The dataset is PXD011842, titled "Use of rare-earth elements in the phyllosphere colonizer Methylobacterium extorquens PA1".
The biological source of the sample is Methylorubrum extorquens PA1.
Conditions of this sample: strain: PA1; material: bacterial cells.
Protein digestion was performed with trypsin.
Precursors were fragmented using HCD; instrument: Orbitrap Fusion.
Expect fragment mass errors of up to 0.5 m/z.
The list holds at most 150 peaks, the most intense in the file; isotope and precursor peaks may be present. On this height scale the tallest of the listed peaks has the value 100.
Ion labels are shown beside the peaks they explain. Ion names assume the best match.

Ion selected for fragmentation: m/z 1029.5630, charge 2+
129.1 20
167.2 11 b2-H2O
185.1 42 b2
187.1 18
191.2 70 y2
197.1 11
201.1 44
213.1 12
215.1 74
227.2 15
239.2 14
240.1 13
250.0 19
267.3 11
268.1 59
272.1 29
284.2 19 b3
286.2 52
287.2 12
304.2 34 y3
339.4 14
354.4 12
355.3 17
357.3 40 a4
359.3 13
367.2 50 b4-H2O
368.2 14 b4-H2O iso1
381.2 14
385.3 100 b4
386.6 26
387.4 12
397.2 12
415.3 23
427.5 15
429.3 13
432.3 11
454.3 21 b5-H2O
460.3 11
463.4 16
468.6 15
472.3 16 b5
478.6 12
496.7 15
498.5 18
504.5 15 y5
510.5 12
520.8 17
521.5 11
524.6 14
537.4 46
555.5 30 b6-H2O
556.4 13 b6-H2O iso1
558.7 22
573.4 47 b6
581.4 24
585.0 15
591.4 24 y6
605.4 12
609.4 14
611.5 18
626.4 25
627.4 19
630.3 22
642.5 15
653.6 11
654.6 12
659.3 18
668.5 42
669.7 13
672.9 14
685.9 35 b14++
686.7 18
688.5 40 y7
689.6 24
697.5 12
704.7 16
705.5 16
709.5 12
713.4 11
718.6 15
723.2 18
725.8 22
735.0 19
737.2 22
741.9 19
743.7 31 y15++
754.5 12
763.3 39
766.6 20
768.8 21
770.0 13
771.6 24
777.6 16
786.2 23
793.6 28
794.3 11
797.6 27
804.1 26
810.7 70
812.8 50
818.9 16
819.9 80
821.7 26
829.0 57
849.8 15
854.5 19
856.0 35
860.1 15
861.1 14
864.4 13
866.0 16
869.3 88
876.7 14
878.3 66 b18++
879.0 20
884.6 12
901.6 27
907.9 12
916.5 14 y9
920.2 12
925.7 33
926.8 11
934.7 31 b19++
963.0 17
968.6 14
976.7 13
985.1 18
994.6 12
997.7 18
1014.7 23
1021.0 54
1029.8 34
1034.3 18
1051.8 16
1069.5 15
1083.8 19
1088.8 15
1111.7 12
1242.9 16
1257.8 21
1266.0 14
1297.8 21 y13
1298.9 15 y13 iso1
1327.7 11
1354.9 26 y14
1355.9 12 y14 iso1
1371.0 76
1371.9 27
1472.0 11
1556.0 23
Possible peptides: {"IAVTSTMGPGVKVEPSTVLTA": 0.99}
Formula: C90H156N22O30S; Theoretical neutral mass: 2057.1078 Da; Share of listed intensity explained: 24%; Bonds covered: 13 of 20; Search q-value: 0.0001; Observed mass: 2057.111 Da